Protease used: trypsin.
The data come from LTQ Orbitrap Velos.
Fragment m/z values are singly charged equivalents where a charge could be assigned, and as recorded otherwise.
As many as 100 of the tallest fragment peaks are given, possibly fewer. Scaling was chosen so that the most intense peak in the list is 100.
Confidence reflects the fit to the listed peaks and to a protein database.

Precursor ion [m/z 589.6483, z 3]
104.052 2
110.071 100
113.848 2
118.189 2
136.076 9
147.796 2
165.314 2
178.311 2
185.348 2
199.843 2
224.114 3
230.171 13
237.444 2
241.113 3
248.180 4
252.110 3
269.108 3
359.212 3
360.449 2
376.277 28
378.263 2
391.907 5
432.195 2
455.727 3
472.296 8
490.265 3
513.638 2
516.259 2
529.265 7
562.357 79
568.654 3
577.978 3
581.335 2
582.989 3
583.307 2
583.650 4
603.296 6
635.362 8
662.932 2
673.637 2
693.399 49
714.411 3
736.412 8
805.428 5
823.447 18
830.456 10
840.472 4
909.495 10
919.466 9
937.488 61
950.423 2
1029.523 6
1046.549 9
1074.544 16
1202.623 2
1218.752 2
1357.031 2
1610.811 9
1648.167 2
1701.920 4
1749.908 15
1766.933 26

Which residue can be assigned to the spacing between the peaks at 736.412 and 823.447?
The step is 87.035; serine (S) has residue mass 87.032 and matches it.

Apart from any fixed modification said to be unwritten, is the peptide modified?
Yes. On the peptide: a TMT 6/10/11-plex tag on the N-terminus and a TMT 6/10/11-plex tag on K10.

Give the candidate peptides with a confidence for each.
(tmt)-EIYTSNHMWK(tmt)
Conf.: 99%

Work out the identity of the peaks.
110.071 is immonium H; 562.357 is y(2); 937.488 is b(6); 693.399 is y(3); 376.277 is y(1); 1766.933 is precursor; 823.447 is b(5); 1074.544 is b(7); 230.171 is whole tag; 830.456 is y(4); 909.495 is a(6); 1046.549 is a(7); 919.466 is b(6)-H2O; 136.076 is immonium Y; 736.412 is b(4); 635.362 is b(3); 472.296 is b(2); 529.265 is b(7)-NH3^2; 603.296 is b(8)^2; 805.428 is b(5)-H2O; 583.650 is precursor-H2O^3; 269.108 is internal HM; 359.212 is b(1); 241.113 is internal HM-CO; 252.110 is internal NH; 224.114 is internal NH-CO; 104.052 is immonium M

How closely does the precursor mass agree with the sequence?
The calculated value is m/z 589.6482, and the resulting error is +0.2 ppm.

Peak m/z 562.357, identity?
The peak at m/z 562.357 is y(2): the last 2 residues (WK), charge 1+.